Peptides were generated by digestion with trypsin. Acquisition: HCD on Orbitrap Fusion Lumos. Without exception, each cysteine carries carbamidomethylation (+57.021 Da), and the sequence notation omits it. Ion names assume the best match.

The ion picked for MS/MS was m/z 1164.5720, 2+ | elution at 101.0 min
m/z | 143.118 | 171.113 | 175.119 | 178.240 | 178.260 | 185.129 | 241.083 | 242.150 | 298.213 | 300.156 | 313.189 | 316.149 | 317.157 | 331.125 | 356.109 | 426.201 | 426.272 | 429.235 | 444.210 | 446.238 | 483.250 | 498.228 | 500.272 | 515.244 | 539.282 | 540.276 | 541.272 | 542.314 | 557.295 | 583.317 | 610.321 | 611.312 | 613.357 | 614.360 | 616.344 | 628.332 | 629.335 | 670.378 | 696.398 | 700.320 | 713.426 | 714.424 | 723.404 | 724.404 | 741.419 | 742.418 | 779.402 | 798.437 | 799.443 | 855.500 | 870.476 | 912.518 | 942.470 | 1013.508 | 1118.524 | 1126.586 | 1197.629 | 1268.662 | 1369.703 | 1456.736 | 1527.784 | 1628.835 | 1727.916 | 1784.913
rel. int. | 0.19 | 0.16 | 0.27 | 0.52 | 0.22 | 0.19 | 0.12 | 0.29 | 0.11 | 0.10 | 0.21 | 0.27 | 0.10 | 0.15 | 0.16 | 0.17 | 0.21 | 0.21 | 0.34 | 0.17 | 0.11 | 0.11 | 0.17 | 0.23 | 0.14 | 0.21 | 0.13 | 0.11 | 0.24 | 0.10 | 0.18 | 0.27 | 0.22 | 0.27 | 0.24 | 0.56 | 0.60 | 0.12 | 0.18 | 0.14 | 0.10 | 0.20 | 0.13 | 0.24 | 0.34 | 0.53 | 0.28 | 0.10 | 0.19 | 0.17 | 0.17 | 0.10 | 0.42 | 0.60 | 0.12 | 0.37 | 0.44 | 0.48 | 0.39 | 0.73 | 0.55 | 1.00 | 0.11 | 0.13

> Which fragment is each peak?
- y16, 1628.835
- y14, 1456.736
- y9, 1013.508
- y15, 1527.784
- y12, 1268.662
- y11, 1197.629
- y8, 942.470
- y13, 1369.703
- y10, 1126.586
- GLA internal, 242.150
- y7, 779.402
- y1, 175.119
- y6, 616.344
- GLAA internal, 313.189
- a2, 143.118
- AL internal, 185.129
- y4, 446.238
- b2, 171.113
- b7, 700.320
- y18, 1784.913
- y17, 1727.916
- b3, 300.156

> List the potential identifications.
AVEEDGVTASTAALAYYGLAAER
How sure: 99%
Runners-up: none

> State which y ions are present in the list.
y1, y4, y6, y7, y8, y9, y10, y11, y12, y13, y14, y15, y16, y17 and y18.

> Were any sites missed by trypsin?
Missed cleavages: none.

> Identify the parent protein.
Hydroxyethylthiazole kinase (thiM, Q2RGX6), residues 209 to 231 (not unique: other genes encoding it, 1).

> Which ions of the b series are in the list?
b2, b3 and b7.